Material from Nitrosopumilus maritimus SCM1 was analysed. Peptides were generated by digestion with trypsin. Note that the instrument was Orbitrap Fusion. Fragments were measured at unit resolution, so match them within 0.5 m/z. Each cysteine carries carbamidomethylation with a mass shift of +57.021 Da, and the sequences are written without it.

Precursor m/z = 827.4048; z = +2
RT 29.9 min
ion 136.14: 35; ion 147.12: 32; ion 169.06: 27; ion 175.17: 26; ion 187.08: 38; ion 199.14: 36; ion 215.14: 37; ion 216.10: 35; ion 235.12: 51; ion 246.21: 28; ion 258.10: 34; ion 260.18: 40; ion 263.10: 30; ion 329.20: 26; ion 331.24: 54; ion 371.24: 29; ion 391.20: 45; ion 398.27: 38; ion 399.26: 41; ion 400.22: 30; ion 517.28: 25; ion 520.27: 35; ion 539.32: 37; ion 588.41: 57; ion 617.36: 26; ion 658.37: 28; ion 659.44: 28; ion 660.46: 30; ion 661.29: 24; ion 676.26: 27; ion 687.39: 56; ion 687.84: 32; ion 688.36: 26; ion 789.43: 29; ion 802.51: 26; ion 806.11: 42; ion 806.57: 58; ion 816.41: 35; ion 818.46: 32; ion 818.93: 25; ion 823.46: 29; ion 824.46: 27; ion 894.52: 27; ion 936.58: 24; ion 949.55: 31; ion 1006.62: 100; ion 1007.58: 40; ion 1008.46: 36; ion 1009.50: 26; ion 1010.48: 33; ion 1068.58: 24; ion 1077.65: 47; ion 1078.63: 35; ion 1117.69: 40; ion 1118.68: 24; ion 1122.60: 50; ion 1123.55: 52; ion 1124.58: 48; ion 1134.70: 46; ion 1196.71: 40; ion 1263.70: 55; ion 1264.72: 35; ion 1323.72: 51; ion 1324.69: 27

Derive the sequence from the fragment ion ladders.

Precursor (2+) at m/z 827.4048: neutral mass 1652.795 Da.

The y ladder begins at 19.018 (water plus a proton) and is read from the C-terminus:
y1 147.12: +128.10 = K/Q
y2 260.18: +113.06 = L/I
y3 331.24: +71.06 = A
y? 588.41: +257.17 = maybe A + W, or C(+57.02) + P, or E + K/Q, or R + T; order not shown
y? 687.39: +98.98 = V
y? 802.51: +115.12 = D
y? 949.55: +147.04 = F
y? 1006.62: +57.07 = G
y? 1134.70: +128.08 = K/Q
y? 1263.70: +129.00 = E
Beyond the last y ion, up to the whole peptide (MH+): 390.10 = unidentified residues

b series, read from the N-terminus, beginning at a proton (1.007):
b2 263.10: +262.09 = maybe D + F, or D + M(+15.99), or M + M, or V + Y; order not shown
b3 391.20: +128.10 = K/Q
b4 520.27: +129.07 = E
b? 1323.72: +803.45 = unidentified residues
How far from the last b ion to MH+ minus water? 312.07 = maybe R + R

Combined: (262.09 Da)(K/Q)E(K/Q)GFDV(257.17 Da)AL(K/Q). These steps give only the mass of each gap. Leu and Ile weigh the same, so both are written L.

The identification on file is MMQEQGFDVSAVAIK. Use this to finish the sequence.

The gap of 262.09 is MM, calculated 262.081.
The gap of 257.17 is SAV, calculated 257.138.
Calculated mass 1652.790 Da; observed 1652.795 Da.

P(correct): 99%
Ions assigned: 147.12 -> y1, 260.18 -> y2, 331.24 -> y3, 588.41 -> y6, 687.39 -> y7, 802.51 -> y8, 949.55 -> y9, 1006.62 -> y10, 1134.70 -> y11, 1263.70 -> y12, 263.10 -> b2, 391.20 -> b3, 520.27 -> b4, 1323.72 -> b12, 235.12 -> a2, 818.46 -> parent-H2O²⁺, 1007.58 -> y10 M+1, 1264.72 -> y12 M+1, 1324.69 -> b12 M+1